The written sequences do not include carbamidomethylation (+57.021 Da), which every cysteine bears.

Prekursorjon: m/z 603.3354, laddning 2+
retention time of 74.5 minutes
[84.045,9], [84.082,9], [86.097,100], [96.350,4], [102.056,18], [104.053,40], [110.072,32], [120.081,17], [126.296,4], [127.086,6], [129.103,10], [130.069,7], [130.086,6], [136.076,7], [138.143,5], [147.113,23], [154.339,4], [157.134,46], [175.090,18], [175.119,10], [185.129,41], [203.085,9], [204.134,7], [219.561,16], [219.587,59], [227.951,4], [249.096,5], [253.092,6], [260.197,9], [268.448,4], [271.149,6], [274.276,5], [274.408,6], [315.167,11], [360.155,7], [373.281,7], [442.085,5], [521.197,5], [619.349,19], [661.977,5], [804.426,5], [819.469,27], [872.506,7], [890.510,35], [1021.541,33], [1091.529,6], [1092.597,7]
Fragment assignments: 147.11 y1 +K, 260.20 y2 +L, 373.28 y3 +I, 619.35 y5 +MD, 819.47 y7 +SI, 890.51 y8 +A, 1021.54 y9 +M, 185.13 b2 +LA, 129.10 y1-18, 130.09 y1-17, 157.13 a2, 175.09 AM-28 internal, 203.09 AM internal, 84.08 imm(K-17), 86.10 imm(L/I), 104.05 imm(M)
Likeliest peptide: LAMASIMDILK
Match probability: 99%
Close rivals: none found
Modified residues: none | Calculated mass: 1204.6560 Da | Intensity explained: 59% | Bonds covered: 7 of 10 | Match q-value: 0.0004 | Source protein: Scavenger receptor class B member 1 (emp, Q8IGY0) | Protein's organism: Drosophila melanogaster | Residues whose order the peaks leave open: L1-A2, S5-I6, M7-D8

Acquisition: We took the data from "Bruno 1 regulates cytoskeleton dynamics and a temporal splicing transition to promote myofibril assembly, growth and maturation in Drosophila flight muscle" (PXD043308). Species: Drosophila melanogaster. Sample details: material: flight muscle. enzyme=trypsin. The peptide ions were fragmented by HCD; the mass spectrometer was Q Exactive HF.